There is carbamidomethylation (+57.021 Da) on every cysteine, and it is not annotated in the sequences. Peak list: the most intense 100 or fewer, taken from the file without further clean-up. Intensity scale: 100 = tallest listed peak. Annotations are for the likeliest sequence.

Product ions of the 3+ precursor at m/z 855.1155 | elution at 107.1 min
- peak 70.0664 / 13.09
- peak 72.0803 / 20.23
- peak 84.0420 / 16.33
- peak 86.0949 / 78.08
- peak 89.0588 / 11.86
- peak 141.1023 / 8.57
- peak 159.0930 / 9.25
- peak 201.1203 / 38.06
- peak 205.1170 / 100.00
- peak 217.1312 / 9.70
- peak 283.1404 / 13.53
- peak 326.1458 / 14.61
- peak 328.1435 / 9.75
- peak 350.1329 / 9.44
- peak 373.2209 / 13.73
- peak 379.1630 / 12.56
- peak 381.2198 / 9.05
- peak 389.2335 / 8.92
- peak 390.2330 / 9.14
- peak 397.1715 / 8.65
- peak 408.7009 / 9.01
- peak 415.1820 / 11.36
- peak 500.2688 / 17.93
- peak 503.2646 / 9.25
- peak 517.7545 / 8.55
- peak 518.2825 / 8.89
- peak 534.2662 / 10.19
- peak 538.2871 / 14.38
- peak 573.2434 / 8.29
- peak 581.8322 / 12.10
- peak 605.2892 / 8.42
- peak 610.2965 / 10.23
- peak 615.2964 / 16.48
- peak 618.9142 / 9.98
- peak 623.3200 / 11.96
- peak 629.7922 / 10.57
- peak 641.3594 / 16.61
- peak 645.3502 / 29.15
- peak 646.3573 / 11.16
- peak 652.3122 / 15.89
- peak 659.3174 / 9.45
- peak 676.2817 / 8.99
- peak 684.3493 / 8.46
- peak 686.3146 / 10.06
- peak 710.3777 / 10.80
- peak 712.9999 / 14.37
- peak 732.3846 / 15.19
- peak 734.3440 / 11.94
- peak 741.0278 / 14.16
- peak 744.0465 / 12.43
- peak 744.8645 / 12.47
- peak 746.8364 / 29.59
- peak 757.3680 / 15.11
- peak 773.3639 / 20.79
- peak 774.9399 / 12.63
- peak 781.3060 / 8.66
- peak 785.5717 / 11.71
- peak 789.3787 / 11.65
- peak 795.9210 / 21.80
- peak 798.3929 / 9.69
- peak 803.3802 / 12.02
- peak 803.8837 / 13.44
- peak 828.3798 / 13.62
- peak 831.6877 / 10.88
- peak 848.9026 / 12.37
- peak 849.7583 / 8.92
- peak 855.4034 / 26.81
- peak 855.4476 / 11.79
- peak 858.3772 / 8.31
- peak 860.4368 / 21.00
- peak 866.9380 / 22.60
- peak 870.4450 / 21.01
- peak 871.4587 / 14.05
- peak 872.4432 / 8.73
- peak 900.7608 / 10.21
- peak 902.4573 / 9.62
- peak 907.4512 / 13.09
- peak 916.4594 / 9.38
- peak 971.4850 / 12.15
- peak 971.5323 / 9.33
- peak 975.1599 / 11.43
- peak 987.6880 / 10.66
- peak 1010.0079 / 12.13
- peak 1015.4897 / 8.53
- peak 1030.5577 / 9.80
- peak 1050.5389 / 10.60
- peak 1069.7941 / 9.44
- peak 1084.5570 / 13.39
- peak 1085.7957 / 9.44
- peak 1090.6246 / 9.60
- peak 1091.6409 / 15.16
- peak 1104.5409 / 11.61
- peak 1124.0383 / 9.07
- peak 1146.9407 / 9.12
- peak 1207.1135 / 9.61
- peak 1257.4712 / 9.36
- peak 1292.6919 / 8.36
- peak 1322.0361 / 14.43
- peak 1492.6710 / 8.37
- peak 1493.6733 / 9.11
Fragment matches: y(2) +SV (205.1170), y(6) (645.3502), y(7) +S (732.3846), b(6) (757.3680), b(7) +L (870.4450), b(9) +YA (1104.5409), b(10)^2+ +D (610.2965), b(13) +TDG (1492.6710), b(13)^2+ (746.8364), b(14)^2+ +I (803.3802), b(16)^2+ +LI (916.4594), b(8)-H2O (1015.4897), b(11)-NH3^2+ (652.3122), b(16)-H2O^2+ (907.4512), internal-YAD (350.1329), internal-SPTE (415.1820), Imm-P (70.0664), Imm-V (72.0803), Imm-L/I (86.0949), Imm-W (159.0930), y(6) isotope (646.3573), b(14)^2+ isotope (803.8837), b(13) isotope (1493.6733)
Best candidate: IRDGEWLYADTDGILISPTELSV, probability 0.90
PTMs: none
Chemical formula: C115H179N27O39
Monoisotopic mass: 2562.2853 Da
Mass error: +15.3 ppm
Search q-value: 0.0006
From protein: 4-hydroxy-4-methyl-2-oxoglutarate aldolase (L484_015139, W9SHH1)
Location: 144-166
Observed mass: 2562.325 Da

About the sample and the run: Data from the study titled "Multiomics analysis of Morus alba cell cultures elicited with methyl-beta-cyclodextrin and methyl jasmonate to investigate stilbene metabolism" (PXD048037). Origin (species): Morus alba. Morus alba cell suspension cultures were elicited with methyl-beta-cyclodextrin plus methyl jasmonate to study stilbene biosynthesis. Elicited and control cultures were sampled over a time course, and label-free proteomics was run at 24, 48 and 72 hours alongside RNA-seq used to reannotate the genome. Lyophilized cells washed, phenol protein extraction, methanol/ammonium acetate precipitation, trypsin digestion, C18 cleanup; Agilent 1290 UHPLC with AdvanceBio Peptide mapping column, 3-40% ACN gradient, 6550 iFunnel Q-TOF, Auto MS/MS top 20, label-free. Sample conditions: material: suspension culture cells; extract: total protein, phenol extraction, tryptic digest. Proteolysis: trypsin. The instrument was 6550 iFunnel Q-TOF LC/MS, and the fragmentation method was CID.